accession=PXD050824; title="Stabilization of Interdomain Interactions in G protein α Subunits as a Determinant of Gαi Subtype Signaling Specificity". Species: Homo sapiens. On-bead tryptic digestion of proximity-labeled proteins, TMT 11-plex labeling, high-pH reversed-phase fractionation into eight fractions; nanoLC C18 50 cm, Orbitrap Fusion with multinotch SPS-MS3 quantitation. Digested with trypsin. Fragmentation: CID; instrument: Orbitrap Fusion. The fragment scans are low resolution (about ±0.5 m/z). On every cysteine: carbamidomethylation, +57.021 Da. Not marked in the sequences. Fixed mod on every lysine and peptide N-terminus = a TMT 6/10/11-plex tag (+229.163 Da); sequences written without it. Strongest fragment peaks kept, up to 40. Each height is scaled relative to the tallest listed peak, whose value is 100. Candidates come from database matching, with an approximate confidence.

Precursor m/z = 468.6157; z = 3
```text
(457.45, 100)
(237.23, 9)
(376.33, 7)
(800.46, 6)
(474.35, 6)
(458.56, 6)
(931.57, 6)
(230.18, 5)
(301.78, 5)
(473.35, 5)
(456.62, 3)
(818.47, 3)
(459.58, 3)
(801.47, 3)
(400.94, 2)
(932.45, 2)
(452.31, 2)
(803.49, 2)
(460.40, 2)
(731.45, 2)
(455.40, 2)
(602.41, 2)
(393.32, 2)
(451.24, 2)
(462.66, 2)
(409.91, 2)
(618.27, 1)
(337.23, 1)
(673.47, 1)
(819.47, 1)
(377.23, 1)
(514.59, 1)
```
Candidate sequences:
  QEVSQLNK (80%)
Neutral mass: 1402.825 Da
Peak assignments:
| m/z | ion |
|---|---|
| 376.33 | y1 |
| 731.45 | y4 |
| 818.47 | y5 |
| 673.47 | b4 |
| 457.45 | b6^2 |
| 473.35 | y2-NH3 |
| 800.46 | y5-H2O |
| 377.23 | y1 isotope |
| 819.47 | y5 isotope |